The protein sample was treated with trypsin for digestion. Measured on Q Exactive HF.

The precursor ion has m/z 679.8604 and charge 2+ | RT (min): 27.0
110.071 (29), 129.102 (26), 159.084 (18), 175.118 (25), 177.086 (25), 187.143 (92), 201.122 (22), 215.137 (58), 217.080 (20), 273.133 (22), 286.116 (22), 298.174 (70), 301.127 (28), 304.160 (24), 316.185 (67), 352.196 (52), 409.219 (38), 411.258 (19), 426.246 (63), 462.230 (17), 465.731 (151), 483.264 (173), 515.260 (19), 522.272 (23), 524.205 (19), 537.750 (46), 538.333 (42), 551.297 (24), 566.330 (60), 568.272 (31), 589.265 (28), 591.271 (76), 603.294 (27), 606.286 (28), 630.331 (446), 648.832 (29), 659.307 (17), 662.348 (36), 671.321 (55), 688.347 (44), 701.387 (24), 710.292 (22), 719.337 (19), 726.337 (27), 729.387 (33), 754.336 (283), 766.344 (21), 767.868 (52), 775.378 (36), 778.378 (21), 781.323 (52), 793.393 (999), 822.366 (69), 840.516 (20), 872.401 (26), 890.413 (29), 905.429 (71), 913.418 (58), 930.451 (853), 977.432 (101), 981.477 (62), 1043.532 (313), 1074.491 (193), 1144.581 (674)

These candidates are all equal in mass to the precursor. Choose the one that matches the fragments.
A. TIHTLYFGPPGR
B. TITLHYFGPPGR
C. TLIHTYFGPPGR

Choose B, TITLHYFGPPGR.

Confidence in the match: 0.99
Peak labels: imm. H (110.071), y1 (175.118), a2 (187.143), b2 (215.137), internal HY-CO (273.133), b3-H2O (298.174), internal HY (301.127), b3 (316.185), internal TLH (352.196), y4-NH3 (409.219), b4-H2O (411.258), y4 (426.246), y8++ (465.731), y5 (483.264), internal TLHY (515.260), y9++ (522.272), a5 (538.333), b5 (566.330), y6 (630.331), b6 (729.387), y7 (793.393), y8-NH3 (913.418), y8 (930.451), y9 (1043.532), y10 (1144.581)
Further peaks fit a co-eluting peptide: DAKFEYPISESA/2 at m/z 678.82, with y2 (177.086), b4 (462.230), b5 (591.271), y6 (603.294), b6 (754.336)